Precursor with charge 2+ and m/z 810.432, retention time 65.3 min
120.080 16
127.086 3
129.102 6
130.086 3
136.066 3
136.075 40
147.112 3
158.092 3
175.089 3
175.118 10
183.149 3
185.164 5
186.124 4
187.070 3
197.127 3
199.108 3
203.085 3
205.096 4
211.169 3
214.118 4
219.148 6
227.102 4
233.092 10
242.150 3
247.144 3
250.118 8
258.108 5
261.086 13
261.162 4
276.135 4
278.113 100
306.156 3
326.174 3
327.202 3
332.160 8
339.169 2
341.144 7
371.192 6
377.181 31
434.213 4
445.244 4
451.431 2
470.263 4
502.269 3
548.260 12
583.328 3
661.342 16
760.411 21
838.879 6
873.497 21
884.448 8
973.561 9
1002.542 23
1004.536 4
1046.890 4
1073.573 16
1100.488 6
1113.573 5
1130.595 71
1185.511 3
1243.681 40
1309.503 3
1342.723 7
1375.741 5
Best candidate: YNVLGAEIVLNQMR
Posterior probability: 0.99
Could also be: nothing close
Modified residues: none
Explained intensity: 72%
Cleavages seen: 12 of 13
Source protein: Heterogeneous nuclear ribonucleoprotein U-like protein 2 (HNRNPUL2, A0A8C0T321)
Taxon: Canis lupus
Measured neutral mass: 1618.849 Da
Marked peaks: {"278.113": "b2", "1130.595": "y10", "136.075": "imm(Y)", "1243.681": "y11", "377.181": "b3", "1002.542": "y8", "873.497": "y7", "760.411": "y6", "661.342": "y5", "1073.573": "y9", "261.086": "b2-NH3", "548.260": "y4", "175.118": "y1", "250.118": "a2", "371.192": "int LGAE", "1113.573": "y10-NH3", "258.108": "int GAE", "434.213": "y3", "186.124": "int NV-CO", "214.118": "int NV", "327.202": "int NVL", "306.156": "y2", "158.092": "y1-NH3", "242.150": "int LGA"}

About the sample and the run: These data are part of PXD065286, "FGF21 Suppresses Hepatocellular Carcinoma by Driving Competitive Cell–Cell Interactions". Species of origin: Canis lupus familiaris. Sample details: strain: MDCK; material: cells; genotype: FLAG-tagged ASK1 stable expression with tetracycline-inducible Scrib shRNA; extract: biotin switch, anti-FLAG immunoprecipitation of ASK1, trypsin digest. Proteins were subjected to digestion with trypsin. The instrument was Q Exactive.